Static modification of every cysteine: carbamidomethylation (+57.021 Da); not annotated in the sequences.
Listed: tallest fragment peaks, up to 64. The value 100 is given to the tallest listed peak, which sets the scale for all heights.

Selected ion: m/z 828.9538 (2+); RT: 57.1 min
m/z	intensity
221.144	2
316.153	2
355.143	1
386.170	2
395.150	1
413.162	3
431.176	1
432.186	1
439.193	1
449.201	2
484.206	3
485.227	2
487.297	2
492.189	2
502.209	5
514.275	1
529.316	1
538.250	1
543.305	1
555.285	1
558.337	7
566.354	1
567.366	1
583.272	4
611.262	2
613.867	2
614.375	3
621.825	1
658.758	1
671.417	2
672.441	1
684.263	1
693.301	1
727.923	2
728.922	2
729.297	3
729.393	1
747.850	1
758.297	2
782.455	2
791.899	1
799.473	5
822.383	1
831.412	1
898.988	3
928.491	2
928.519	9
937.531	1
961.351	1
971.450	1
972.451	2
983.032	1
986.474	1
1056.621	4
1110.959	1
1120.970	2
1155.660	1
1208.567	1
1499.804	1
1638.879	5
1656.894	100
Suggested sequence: DSLDAVKEQLAAQLR
Estimated confidence: firm
Close rivals: none
Elemental formula: C70H121N21O25; Bond coverage: 10 of 14; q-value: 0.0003; Protein's organism: Chlamydomonas reinhardtii; Residues whose order the peaks leave open: D1-S2, A12-R15
Marked peaks: 487.297 = y4; 558.337 = y5; 671.417 = y6; 799.473 = y7; 928.519 = y8; 1056.621 = y9; 613.867 = y11++; 727.923 = y13++; 316.153 = b3; 431.176 = b4; 502.209 = b5; 986.474 = b9; 782.455 = y7-NH3; 413.162 = b4-H2O; 484.206 = b5-H2O; 583.272 = b6-H2O; 485.227 = b9-NH3++; 1656.894 = prec

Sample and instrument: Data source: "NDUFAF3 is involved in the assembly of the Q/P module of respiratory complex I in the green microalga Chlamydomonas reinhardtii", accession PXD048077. This sample is of Chlamydomonas reinhardtii origin. Protease for the digest: trypsin. Instrument for these spectra: Q Exactive.